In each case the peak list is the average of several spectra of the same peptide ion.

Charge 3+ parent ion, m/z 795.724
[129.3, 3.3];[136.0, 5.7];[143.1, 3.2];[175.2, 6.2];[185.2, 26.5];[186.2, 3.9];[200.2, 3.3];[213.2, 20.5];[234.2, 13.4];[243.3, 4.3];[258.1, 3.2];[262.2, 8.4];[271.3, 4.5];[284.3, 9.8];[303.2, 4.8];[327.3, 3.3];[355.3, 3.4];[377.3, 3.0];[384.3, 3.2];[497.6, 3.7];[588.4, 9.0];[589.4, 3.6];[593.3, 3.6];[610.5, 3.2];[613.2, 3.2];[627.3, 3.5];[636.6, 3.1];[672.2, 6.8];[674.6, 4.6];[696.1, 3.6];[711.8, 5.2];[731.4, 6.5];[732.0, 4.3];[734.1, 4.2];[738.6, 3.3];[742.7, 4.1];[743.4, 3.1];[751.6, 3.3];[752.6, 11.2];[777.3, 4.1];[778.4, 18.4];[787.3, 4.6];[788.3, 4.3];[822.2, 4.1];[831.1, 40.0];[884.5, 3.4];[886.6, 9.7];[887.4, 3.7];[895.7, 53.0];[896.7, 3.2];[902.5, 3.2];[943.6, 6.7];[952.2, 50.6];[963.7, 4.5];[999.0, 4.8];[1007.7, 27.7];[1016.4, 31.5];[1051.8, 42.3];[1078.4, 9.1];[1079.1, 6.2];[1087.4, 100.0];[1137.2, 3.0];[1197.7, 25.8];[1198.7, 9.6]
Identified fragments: {"175.2": "y1 +R", "303.2": "y2 +Q", "588.4": "y4 +RE", "610.5": "y9++", "674.6": "y10++ +Q", "731.4": "y11++ +N", "831.1": "y13++ +AQ", "895.7": "y14++ +E", "952.2": "y15++ +L", "1016.4": "y16++ +Q", "1051.8": "y17++ +A", "1087.4": "y18++ +A", "213.2": "b2 +LV", "284.3": "b3 +A", "355.3": "b4 +A", "886.6": "y14-H2O++", "778.4": "b8-H2O", "185.2": "a2", "1078.4": "y18-H2O++ or y18-NH3++", "589.4": "y4 isotope"}
Interpretation: LVAAQLEAQNQNC(cam)ELDREQR
Confidence in the match: confident, 99%
Mods: carbamidomethylation on C13
Elemental formula: C96H161N33O36S
Monoisotopic mass: 2384.1503 Da
Residues the ladder does not order: L1-V2, A8-Q9, N12-D16, R17-E18

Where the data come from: Taxon: Zea mays. Acquired with HCD fragmentation. Fragment tolerance: 0.5 m/z.